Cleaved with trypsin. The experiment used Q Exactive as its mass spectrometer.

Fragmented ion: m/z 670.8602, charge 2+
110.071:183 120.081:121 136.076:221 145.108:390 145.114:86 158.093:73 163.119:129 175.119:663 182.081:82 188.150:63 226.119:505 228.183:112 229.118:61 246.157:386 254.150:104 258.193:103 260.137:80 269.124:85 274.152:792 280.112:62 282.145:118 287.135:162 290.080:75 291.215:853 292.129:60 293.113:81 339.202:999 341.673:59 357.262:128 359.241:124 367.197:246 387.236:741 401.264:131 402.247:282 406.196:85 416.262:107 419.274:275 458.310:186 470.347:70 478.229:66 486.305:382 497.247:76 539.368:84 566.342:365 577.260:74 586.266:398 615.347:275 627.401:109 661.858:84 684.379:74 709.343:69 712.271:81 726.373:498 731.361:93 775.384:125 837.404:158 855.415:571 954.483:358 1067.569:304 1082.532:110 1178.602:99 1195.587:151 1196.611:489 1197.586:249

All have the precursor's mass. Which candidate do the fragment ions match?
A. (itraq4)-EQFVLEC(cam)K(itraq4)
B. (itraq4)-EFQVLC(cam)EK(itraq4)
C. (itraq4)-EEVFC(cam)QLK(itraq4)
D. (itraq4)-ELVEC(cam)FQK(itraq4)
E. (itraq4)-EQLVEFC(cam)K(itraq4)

Candidate D: (itraq4)-ELVEC(cam)FQK(itraq4). Ion matches (b and y): 3 for A, 3 for B, 3 for C, 12 for D and 3 for E.

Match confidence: firm
Annotated peaks: 120.081 [immonium F] | 145.108 [tag ion] | 229.118 [VE internal] | 246.157 [a1] | 274.152 [b1] | 290.080 [EC(cam) internal] | 291.215 [y1] | 359.241 [a2] | 387.236 [b2] | 401.264 [y2-H2O] | 402.247 [y2-NH3] | 419.274 [y2] | 458.310 [a3] | 486.305 [b3] | 566.342 [y3] | 615.347 [b4] | 661.858 [p-H2O++] | 709.343 [y4-NH3] | 726.373 [y4] | 775.384 [b5] | 837.404 [y5-H2O] | 855.415 [y5] | 954.483 [y6] | 1067.569 [y7]